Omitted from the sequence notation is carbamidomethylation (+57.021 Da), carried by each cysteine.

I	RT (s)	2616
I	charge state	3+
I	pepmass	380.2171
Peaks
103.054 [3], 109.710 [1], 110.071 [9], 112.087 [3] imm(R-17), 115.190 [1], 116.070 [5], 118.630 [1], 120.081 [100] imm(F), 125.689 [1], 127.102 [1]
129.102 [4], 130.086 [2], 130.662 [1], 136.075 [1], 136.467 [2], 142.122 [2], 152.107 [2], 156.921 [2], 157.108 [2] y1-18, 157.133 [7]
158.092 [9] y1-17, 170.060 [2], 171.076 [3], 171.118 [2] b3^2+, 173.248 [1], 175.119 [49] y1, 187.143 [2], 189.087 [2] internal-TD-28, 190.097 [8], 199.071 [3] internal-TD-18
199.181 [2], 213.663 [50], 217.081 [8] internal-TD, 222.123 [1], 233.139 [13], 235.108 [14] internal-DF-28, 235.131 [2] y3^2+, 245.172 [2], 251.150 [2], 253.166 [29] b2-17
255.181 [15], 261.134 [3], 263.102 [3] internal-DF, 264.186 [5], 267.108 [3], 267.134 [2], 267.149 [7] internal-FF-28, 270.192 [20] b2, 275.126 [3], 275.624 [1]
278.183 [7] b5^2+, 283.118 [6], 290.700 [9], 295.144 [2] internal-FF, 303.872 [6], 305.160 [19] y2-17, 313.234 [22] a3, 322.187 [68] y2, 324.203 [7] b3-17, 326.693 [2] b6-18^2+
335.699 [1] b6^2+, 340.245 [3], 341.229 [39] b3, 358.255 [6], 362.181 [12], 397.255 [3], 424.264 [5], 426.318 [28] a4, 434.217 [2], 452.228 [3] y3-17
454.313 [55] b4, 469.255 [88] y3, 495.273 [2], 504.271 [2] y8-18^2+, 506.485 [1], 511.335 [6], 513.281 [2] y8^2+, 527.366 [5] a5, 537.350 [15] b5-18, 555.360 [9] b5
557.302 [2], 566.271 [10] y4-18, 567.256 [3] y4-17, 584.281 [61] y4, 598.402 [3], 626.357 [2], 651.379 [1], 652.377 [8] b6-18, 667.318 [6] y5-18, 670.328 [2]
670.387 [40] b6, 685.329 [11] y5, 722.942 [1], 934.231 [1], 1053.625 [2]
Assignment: LRALTDFFR
Confidence: confident, 99%
Next best: none
Modified residues: none
Elemental formula: C53H83N15O13
Monoisotopic mass: 1137.6295 Da
Precursor error: -0.0 ppm
Explained intensity: 76%
Bonds covered: 8 of 8
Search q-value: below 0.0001
Protein match: Grancalcin (GCA, P28676)
Position in protein: 185-193
Organism: Homo sapiens
Precursor neutral mass: 1137.629 Da
Stretches of unproven order: none

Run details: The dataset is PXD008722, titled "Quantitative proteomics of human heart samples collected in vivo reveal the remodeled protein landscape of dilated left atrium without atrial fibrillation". Biological source: Homo sapiens. Experimental condition: material: right atrium biopsy; clinical group: mitral valve regurgitation; fraction: 6. The protein sample was treated with trypsin for digestion. Fragmentation was carried out by HCD, with Q Exactive as the instrument.